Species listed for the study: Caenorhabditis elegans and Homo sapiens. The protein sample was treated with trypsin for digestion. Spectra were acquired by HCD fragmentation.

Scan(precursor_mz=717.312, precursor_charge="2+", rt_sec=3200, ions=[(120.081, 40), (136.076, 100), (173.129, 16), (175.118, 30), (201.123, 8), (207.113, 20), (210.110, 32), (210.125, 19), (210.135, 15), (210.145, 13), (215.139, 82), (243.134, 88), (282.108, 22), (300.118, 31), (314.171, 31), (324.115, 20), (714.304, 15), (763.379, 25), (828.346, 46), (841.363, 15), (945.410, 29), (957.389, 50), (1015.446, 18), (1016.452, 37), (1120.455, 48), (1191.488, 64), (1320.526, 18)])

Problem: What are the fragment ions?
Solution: y1 +R at 175.12; y2 +C(mmts) at 324.12; y5 +NYI at 714.30; y6 +N at 828.35; y7 +E at 957.39; y8 +Y at 1120.46; y9 +A at 1191.49; y10 +E at 1320.53; b2 +LE at 243.13; b3 +A at 314.17; a2 at 215.14; imm(Y) at 136.08

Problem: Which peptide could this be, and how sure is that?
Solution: LEAYENNYIC(mmts)R 99%

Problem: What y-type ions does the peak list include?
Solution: y1, y2, y5, y6, y7, y8, y9 and y10.

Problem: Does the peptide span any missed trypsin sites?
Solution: None were missed.